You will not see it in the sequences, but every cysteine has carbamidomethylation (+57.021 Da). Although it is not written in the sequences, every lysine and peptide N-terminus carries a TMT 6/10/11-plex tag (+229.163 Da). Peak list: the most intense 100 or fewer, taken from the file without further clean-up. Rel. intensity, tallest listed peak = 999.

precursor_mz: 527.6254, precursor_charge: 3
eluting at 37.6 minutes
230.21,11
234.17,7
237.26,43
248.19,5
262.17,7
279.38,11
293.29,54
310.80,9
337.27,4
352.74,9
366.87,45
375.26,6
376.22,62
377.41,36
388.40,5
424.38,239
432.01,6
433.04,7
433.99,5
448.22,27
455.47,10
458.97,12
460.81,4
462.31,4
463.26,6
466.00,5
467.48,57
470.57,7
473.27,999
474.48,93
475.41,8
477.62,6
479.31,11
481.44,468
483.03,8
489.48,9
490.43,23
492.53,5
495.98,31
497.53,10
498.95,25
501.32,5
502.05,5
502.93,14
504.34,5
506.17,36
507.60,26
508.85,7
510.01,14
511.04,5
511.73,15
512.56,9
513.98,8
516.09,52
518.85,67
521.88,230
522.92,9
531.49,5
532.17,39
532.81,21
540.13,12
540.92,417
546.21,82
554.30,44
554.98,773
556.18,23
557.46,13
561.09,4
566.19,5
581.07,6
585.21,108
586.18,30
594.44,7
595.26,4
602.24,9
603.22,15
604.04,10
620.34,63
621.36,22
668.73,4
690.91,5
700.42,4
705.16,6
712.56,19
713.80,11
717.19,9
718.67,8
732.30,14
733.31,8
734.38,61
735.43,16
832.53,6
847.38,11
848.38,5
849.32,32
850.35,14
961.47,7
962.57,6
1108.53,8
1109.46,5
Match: ECTLNMINK
ID confidence: toss-up
Fragment annotation: 376.22 -> y(1); 424.38 -> b(5)²⁺; 473.27 -> y(2)-NH3; 481.44 -> y(6)²⁺; 521.88 -> p-H2O³⁺; 546.21 -> b(7)²⁺; 585.21 -> y(3)-H2O; 586.18 -> y(3)-H2O M+1; 620.34 -> b(3); 621.36 -> b(3) M+1; 734.38 -> y(4); 735.43 -> y(4) M+1

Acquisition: organism=Homo sapiens. Experimental condition: material: cells (streptavidin-enriched proximity-labeled proteins); genotype: doxycycline-inducible AT1R-APEX overexpression; extract: biotin-streptavidin enrichment; method: TMT multiplexed labeling, Orbitrap. Cleaved with trypsin. For these spectra the fragmentation method was CID. Low-resolution MS/MS; allow 0.5 m/z on fragment masses.